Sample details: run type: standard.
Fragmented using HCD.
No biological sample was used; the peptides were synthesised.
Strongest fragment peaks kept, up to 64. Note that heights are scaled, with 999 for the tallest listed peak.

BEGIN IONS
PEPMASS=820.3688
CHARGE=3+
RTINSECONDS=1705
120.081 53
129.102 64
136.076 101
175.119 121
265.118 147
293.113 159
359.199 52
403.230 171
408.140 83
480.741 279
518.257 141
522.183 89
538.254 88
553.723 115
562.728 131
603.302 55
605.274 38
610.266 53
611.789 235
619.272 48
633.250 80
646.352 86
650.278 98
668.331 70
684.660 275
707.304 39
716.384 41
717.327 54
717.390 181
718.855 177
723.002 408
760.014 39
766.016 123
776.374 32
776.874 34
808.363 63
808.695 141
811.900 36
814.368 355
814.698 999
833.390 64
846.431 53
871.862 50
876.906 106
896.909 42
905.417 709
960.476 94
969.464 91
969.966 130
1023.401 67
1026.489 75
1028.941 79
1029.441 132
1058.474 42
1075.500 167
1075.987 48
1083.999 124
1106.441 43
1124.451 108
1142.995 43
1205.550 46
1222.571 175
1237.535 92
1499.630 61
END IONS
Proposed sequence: YEDNKGSNDTIFDNEAKDVER
Reliability: near certain, 99%
Mods: none | Molecular formula: C102H155N29O42 | Mass error: -1.6 ppm | Share of listed intensity explained: 93% | Backbone bonds with an ion: 19 of 20 | Measured neutral mass: 2458.085 Da | Order not shown by the fragments: V19-E20
Marked peaks: precursor-NH3+++ at 814.698; y16++ at 905.417; y19+++ at 723.002; precursor-H2O+++ at 814.368; y8++ at 480.741; y18+++ at 684.660; y10++ at 611.789; y6 at 717.390; y12++ at 718.855; y10 at 1222.571; y3 at 403.230; y9 at 1075.500; b2 at 293.113; a2 at 265.118; y4 at 518.257; b18++ 13C at 1029.441; b10++ at 562.728; y17++ 13C at 969.966; y19++ at 1083.999; y20+++ at 766.016; y1 at 175.119; b10-H2O++ at 553.723; b10 at 1124.451; y15++ at 876.906; imm Y at 136.076; b5 at 650.278; y8 at 960.476; b11 at 1237.535; y17++ at 969.464; b4 at 522.183; y9++ at 538.254; y5 at 646.352; b3 at 408.140; b5-NH3 at 633.250; b18++ at 1028.941; y18++ at 1026.489; y11++ at 668.331; b9 at 1023.401; y14++ at 833.390; b13 at 1499.630; imm F at 120.081; y7 at 846.431; b11-H2O++ at 610.266; y6++ at 359.199; b15++ at 871.862; b11++ at 619.272; y10-NH3 at 1205.550; b10-H2O at 1106.441; b20++ at 1142.995; y9-NH3 at 1058.474; y16-NH3++ at 896.909; b6 at 707.304; y13++ 13C at 776.874; y13++ at 776.374